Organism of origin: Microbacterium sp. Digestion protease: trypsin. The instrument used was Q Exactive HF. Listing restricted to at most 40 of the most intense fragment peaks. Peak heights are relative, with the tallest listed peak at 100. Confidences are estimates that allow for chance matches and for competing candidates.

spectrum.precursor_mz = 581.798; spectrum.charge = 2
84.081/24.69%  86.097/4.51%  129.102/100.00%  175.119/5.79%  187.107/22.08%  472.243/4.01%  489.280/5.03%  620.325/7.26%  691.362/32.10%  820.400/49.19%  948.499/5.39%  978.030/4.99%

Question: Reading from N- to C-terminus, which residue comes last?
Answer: It is arginine (R).

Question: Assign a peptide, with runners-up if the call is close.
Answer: DVKEAMSNLR [very high]

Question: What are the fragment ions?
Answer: y1 (175.12), y4 (489.28), y5 (620.33), y6 (691.36), y7 (820.40), y8 (948.50), b4 (472.24), a2 (187.11), imm(K-NH3) (84.08), imm(L/I) (86.10)

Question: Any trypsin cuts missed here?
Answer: Cleavage was missed after K3, for a total of 1.

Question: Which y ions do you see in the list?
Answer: y1, y4, y5, y6, y7 and y8.

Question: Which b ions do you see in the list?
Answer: b4.

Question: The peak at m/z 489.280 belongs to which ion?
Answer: m/z 489.280 is y4: the last 4 residues (SNLR), charge 1+.